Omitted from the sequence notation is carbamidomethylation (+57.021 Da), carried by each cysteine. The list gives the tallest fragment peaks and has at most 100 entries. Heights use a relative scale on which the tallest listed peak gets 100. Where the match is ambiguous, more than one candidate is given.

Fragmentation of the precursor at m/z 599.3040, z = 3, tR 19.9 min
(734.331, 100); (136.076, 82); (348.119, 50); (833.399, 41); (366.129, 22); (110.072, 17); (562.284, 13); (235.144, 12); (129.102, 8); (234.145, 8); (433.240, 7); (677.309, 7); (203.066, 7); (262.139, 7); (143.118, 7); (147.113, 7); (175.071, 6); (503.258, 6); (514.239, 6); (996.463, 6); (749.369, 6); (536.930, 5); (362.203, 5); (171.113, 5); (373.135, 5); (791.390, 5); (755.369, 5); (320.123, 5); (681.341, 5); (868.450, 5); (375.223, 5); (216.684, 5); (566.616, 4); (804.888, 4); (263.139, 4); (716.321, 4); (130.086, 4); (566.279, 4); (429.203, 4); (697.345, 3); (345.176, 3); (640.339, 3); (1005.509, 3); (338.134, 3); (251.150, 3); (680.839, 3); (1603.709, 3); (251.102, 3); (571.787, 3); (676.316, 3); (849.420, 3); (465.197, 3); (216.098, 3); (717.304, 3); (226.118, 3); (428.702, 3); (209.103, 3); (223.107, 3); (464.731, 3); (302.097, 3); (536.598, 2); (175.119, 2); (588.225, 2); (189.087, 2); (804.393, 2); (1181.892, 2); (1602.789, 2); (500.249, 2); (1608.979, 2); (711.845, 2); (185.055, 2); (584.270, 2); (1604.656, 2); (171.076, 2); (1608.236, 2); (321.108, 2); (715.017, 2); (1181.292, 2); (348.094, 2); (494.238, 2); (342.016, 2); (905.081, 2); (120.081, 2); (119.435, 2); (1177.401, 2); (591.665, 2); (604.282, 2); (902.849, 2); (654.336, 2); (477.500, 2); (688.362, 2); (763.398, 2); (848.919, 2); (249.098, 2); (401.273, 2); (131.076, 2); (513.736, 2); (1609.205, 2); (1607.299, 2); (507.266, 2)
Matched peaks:
| m/z | ion |
|---|---|
| 147.113 | y1 |
| 262.139 | y2 |
| 375.223 | y3 |
| 640.339 | y5 |
| 755.369 | y6 |
| 868.450 | y7 |
| 1005.509 | y8 |
| 503.258 | y8^2 |
| 571.787 | y9^2 |
| 680.839 | y11^2 |
| 749.369 | y12^2 |
| 848.919 | y14^2 |
| 566.279 | y14^3 |
| 171.113 | b2 |
| 507.266 | b5 |
| 654.336 | b6 |
| 791.390 | b7 |
| 464.731 | b8^2 |
| 129.102 | y1-H2O |
| 130.086 | y1-NH3 |
| 804.393 | y13-H2O^2 |
| 804.888 | y13-NH3^2 |
| 143.118 | a2 |
| 763.398 | a7 |
| 110.072 | H immonium |
| 120.081 | F immonium |
| 566.616 | y14^3 isotope |
| 849.420 | y14^2 isotope |
Best candidate: VAQHAFHHIDQHLDK
Conf.: 99%
Calculated monoisotopic mass: 1794.8914 Da; Mass error: -0.7 ppm; Intensity explained: 20%; Bonds covered: 13 of 14; Neutral mass: 1794.890 Da; Order not fixed by the main ion series: Q11-H12

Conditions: This one is from Phaffia rhodozyma. Recorded for this sample: strain: CBS 6938; material: cells; time: 12 h culture; extract: K-ε-GG ubiquitin remnant peptide enrichment. Peptides were generated by digestion with trypsin. Spectra were recorded on Q Exactive HF-X using HCD fragmentation.